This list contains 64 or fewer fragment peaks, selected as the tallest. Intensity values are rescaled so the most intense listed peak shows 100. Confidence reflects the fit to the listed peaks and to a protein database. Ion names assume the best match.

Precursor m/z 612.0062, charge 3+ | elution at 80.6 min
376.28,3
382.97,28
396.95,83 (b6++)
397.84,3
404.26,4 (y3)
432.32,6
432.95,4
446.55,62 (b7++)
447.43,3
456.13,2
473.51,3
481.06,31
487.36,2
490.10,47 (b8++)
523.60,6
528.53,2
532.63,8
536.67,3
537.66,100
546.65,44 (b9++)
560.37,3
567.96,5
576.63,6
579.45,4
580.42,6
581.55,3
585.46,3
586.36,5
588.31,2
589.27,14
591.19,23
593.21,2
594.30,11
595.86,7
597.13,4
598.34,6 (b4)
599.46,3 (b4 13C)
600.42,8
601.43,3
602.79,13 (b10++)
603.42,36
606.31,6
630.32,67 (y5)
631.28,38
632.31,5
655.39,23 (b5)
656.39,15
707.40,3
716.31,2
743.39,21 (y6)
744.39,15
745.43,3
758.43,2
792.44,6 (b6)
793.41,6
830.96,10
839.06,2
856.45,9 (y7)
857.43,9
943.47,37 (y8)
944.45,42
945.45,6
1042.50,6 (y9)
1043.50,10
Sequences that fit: {"[+229.1629]-GPTLGHVSLLPENDR": "99%"}
Modified residues: a TMT 6/10/11-plex tag on the N-terminus
Elemental formula: C77[13C]4H133N22[15N]O25
Backbone bonds with an ion: 8 of 14
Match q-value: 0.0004
Precursor neutral mass: 1832.997 Da

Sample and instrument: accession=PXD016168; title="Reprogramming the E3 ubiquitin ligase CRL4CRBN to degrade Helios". In terms of species, the sample is from Homo sapiens. Peptides were generated by digestion with trypsin. Note that the data were acquired on Orbitrap Fusion Lumos with CID fragmentation. Fragments were measured at unit resolution, so match them within 0.5 m/z.